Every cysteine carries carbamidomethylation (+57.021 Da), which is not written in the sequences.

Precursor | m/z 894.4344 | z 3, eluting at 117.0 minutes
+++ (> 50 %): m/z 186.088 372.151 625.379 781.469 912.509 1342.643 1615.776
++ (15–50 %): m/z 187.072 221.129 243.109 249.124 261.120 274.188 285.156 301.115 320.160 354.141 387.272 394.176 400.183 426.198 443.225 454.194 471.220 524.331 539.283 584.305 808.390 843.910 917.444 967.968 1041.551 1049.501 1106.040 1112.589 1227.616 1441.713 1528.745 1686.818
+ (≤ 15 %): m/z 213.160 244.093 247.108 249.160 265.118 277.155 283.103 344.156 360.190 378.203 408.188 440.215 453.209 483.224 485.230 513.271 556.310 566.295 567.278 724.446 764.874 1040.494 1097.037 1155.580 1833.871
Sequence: ADGQVLYTFASSVDDAEMGVTHIVR
Confidence: firm, 99%
Other candidates: none close
Modifications: none | Calculated monoisotopic mass: 2680.2803 Da | Precursor mass error: +0.4 ppm | Matched intensity: 90% | Protein's organism: Paracoccus denitrificans | Order taken from the database: A1-D2, V24-R25
Matched peaks: 274.188 y2; 387.272 y3; 524.331 y4; 625.379 y5; 724.446 y6; 781.469 y7; 912.509 y8; 1041.551 y9; 1112.589 y10; 1227.616 y11; 1342.643 y12; 1441.713 y13; 1528.745 y14; 764.874 y14(2+); 1615.776 y15; 808.390 y15(2+); 1686.818 y16; 843.910 y16(2+); 1833.871 y17; 917.444 y17(2+); 967.968 y18(2+); 1049.501 y19(2+); 1106.040 y20(2+); 1155.580 y21(2+); 187.072 b2; 244.093 b3; 372.151 b4; 471.220 b5; 584.305 b6; 1040.494 y19-18(2+); 1097.037 y20-18(2+); 354.141 b4-18; 453.209 b5-18; 454.194 b5-17; 566.295 b6-18; 567.278 b6-17; 344.156 a4; 443.225 a5; 556.310 a6; 186.088 GQ internal; 213.160 VL internal; 221.129 TF-28 internal; 247.108 YT-18 internal; 249.124 TF internal; 249.160 LY-28 internal; 265.118 YT internal; 277.155 LY internal; 285.156 GQV internal; 301.115 DGQ internal; 320.160 TFA internal; 360.190 LYT-18 internal; 378.203 LYT internal; 400.183 DGQV internal; 483.224 YTFA internal

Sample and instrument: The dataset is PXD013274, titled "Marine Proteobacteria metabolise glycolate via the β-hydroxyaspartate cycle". The sample derives from Paracoccus denitrificans PD1222. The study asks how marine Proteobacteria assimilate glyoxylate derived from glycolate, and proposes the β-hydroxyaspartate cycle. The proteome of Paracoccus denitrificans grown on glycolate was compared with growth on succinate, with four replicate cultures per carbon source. Conditions of this sample: strain: PD1222; material: cells; time: mid-exponential phase; extract: SDS lysate, tryptic peptides (SP3). Proteolytic enzyme: trypsin. Recorded on Q Exactive.